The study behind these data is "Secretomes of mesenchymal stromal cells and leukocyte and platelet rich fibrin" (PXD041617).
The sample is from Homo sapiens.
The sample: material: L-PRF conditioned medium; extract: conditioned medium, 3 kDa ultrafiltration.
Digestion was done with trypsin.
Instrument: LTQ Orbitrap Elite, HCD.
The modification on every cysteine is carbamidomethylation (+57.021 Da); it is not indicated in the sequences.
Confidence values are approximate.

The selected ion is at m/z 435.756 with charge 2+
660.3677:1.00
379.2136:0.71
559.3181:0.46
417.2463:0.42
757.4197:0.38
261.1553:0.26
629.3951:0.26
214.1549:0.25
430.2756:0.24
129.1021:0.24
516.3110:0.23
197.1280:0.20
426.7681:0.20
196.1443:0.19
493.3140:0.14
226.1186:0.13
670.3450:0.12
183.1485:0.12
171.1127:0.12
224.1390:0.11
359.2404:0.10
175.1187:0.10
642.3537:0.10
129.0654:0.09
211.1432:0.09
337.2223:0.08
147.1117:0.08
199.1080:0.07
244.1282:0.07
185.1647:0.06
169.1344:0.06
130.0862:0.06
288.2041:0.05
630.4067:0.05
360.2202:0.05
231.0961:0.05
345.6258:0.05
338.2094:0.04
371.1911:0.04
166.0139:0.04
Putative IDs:
  LPTEAALR | 99%
Modifications: none
Molecular formula: C38H67N11O12
Monoisotopic mass: 869.4971 Da
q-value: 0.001
From protein: N-acetylmuramoyl-L-alanine amidase (PGLYRP2, Q96PD5)
Precursor neutral mass: 869.497 Da
Residues whose order the peaks leave open: none
Annotation:
int. PT-CO: 171.1127
y1: 175.1187
a2: 183.1485
int. PT: 199.1080
b2: 211.1432
int. TE: 231.0961
y2: 288.2041
y3: 359.2404
y7 2+: 379.2136
y4: 430.2756
y5: 559.3181
y6-H2O: 642.3537
y6: 660.3677
y7: 757.4197